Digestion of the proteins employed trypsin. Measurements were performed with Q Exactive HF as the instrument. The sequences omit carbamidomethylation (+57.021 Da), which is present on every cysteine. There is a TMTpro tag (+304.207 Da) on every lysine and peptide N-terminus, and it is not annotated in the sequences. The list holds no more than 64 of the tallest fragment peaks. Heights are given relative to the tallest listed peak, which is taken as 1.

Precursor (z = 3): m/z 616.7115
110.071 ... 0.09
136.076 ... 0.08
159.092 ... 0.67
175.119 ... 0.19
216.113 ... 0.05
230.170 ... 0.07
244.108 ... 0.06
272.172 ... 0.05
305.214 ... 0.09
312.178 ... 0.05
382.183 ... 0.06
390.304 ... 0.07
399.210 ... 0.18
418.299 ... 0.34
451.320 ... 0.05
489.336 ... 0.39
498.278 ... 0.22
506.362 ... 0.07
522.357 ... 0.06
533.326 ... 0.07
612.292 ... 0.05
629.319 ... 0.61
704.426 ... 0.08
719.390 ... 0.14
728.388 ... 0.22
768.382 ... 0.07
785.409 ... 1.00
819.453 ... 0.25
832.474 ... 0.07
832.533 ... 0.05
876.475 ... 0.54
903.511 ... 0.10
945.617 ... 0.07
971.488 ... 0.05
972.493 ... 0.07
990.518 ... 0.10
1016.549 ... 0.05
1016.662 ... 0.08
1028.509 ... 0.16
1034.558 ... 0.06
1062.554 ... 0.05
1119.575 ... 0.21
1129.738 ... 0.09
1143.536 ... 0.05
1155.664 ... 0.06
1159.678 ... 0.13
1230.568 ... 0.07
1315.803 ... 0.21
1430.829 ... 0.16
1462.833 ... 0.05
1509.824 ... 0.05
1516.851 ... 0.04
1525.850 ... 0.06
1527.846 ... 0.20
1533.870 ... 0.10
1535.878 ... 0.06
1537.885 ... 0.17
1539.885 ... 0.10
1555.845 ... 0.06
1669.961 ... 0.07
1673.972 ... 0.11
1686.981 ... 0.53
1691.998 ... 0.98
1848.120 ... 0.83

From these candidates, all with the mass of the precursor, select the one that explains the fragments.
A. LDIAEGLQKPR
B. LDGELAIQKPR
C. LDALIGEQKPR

Final answer: B, LDGELAIQKPR. For the b and y ions, the match counts are 9 for A, 13 for B and 7 for C.

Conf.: confident, 99%
Matched peaks:
- 175.119: y1+
- 272.172: y2+
- 832.533: y4+
- 945.617: y5+
- 1016.662: y6+
- 1129.738: y7+
- 1315.803: y9+
- 1430.829: y10+
- 418.299: b1+
- 533.326: b2+
- 719.390: b4+
- 832.474: b5+
- 903.511: b6+
- 390.304: a1+
- 1848.120: prec+
- 305.214: tag ion